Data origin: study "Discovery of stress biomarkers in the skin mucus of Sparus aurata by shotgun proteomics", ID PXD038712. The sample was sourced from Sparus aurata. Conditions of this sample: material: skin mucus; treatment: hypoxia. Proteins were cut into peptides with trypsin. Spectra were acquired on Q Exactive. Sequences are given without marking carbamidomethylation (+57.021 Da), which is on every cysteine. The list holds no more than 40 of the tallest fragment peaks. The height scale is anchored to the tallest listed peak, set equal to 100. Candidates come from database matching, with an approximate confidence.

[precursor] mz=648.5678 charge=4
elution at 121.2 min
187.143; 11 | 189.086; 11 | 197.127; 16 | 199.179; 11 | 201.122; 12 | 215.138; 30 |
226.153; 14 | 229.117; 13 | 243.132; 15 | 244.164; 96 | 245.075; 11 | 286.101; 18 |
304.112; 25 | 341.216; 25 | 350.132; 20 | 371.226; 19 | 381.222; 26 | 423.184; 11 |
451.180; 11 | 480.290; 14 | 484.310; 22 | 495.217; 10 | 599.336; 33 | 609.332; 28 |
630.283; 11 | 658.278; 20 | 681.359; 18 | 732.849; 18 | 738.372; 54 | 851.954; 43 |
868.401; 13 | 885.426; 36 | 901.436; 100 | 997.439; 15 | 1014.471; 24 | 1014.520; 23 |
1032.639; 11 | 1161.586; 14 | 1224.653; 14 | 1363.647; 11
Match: KLEIDNGDELTSDFLYEEVHPK, probability 0.99
Modifications: none
Theoretical neutral mass: 2590.2439 Da
Precursor error: -0.7 ppm
Intensity explained: 82%
Backbone bonds with an ion: 15 of 21
Source protein: Twinfilin-1 (TWF1, A0A671YCK4)
Protein positions: 295-316
Residues whose order the peaks leave open: K1-E3, N6-D8, S12-D13, P21-K22
Peak identities: 244.164 = y(2), 381.222 = y(3), 480.290 = y(4), 609.332 = y(5), 738.372 = y(6), 901.436 = y(7), 1014.520 = y(8), 1161.586 = y(9), 1363.647 = y(11), 732.849 = y(12)++, 371.226 = b(3), 484.310 = b(4), 599.336 = b(5), 885.426 = b(8), 1014.471 = b(9), 226.153 = y(2)-H2O, 868.401 = b(8)-NH3, 997.439 = b(9)-NH3, 187.143 = int(LT-CO), 189.086 = int(TS), 197.127 = int(LT-H2O), 201.122 = int(ID-CO), 215.138 = int(LT), 229.117 = int(ID), 243.132 = int(LE), 245.075 = int(DE), 286.101 = int(TSD-H2O), 304.112 = int(TSD), 350.132 = int(SDF), 451.180 = int(TSDF), 495.217 = int(EEVH)